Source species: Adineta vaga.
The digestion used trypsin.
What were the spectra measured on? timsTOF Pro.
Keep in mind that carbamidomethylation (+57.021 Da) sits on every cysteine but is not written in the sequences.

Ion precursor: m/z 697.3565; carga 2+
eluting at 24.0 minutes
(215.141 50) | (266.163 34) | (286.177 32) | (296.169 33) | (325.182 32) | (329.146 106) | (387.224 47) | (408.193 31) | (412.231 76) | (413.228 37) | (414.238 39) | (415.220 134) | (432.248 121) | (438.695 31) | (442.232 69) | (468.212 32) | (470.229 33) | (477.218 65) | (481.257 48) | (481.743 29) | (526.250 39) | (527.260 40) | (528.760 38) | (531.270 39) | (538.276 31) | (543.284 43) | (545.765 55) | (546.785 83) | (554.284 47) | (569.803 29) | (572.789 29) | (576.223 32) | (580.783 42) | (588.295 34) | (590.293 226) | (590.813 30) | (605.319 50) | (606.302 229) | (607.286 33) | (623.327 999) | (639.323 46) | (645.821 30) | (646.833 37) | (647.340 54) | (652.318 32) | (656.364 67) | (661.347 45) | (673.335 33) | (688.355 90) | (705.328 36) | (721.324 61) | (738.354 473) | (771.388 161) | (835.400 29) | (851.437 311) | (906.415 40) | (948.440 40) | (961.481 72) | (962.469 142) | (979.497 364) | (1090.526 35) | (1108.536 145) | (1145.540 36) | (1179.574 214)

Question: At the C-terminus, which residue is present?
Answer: Residue: lysine (K).

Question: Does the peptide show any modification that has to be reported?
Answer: No, none to report.

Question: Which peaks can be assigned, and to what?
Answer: [(412.231, "y(3) +HQK"), (623.327, "y(5) +PN"), (738.354, "y(6) +D"), (851.437, "y(7) +L"), (979.497, "y(8) +Q"), (1108.536, "y(9) +E"), (1179.574, "y(10) +A"), (590.293, "y(10)²⁺"), (646.833, "y(11)²⁺ +L"), (215.141, "b(2) +TL"), (286.177, "b(3) +A"), (415.220, "b(4) +E"), (543.284, "b(5) +Q"), (656.364, "b(6) +L"), (771.388, "b(7) +D"), (606.302, "y(5)-NH3"), (721.324, "y(6)-NH3"), (961.481, "y(8)-H2O"), (962.469, "y(8)-NH3"), (481.743, "y(8)-NH3²⁺"), (1090.526, "y(9)-H2O"), (545.765, "y(9)-H2O²⁺"), (526.250, "b(5)-NH3"), (387.224, "a(4)"), (688.355, "p-H2O²⁺"), (329.146, "internal AEQ"), (442.232, "internal LAEQ"), (477.218, "internal PNHQ"), (647.340, "y(11)²⁺ 13C")]

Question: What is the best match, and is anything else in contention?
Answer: TLAEQLDPNHQK
P(correct): 0.99
Alternative assignments: none

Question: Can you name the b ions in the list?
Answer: b2, b3, b4, b5, b6 and b7.

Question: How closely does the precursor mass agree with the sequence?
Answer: By calculation the m/z is 697.3571, which means an error of -0.9 ppm.

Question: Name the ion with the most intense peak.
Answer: m/z 623.327: y(5), the last 5 residues (PNHQK), charge 1+.

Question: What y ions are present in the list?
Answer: y3, y5, y6, y7, y8, y9, y10 and y11.